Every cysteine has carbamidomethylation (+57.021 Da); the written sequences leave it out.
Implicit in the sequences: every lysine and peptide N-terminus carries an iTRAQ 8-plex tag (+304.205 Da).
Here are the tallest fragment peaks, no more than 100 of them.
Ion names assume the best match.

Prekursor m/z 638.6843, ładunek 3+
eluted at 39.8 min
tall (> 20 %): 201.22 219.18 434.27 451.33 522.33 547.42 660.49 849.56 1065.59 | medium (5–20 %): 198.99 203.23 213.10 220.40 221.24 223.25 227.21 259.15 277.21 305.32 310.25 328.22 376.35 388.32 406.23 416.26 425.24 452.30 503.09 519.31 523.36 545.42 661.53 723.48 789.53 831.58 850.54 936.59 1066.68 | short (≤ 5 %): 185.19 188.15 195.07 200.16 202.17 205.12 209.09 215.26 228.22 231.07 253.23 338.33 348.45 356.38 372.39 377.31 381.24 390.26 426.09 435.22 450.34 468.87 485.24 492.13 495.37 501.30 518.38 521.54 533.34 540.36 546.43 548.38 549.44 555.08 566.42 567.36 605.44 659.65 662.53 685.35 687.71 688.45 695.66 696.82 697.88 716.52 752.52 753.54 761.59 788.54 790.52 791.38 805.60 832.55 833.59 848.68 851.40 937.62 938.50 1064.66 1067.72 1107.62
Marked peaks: 416.26 -> y5-H2O^2, 425.24 -> y5^2, 434.27 -> b1, 435.22 -> b1+i, 451.33 -> y1, 452.30 -> y1+i, 468.87 -> b5^2, 522.33 -> y2, 523.36 -> y2+i, 547.42 -> b2, 548.38 -> b2+i, 605.44 -> y3-H2O, 660.49 -> b3, 661.53 -> b3+i, 752.52 -> y4, 753.54 -> y4+i, 789.53 -> b4, 790.52 -> b4+i, 831.58 -> y5-H2O, 849.56 -> y5, 850.54 -> y5+i, 936.59 -> b5, 937.62 -> b5+i, 1065.59 -> b6, 1066.68 -> b6+i
Candidates:
  ELLEM[+15.9949]EPETAK, probability 99%
Molecular formula: C69[13C]14H140N18[15N]2O28S | Monoisotopic mass: 1913.0277 Da | Intensity explained: 53% | Backbone bonds with an ion: 9 of 10 | Measured neutral mass: 1913.031 Da

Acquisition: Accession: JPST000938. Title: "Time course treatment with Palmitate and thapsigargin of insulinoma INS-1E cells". organism=Rattus rattus. Enzyme used for proteolysis: trypsin. Instrument: LTQ Orbitrap Velos, CID. Fragment m/z values are accurate only to about 0.5.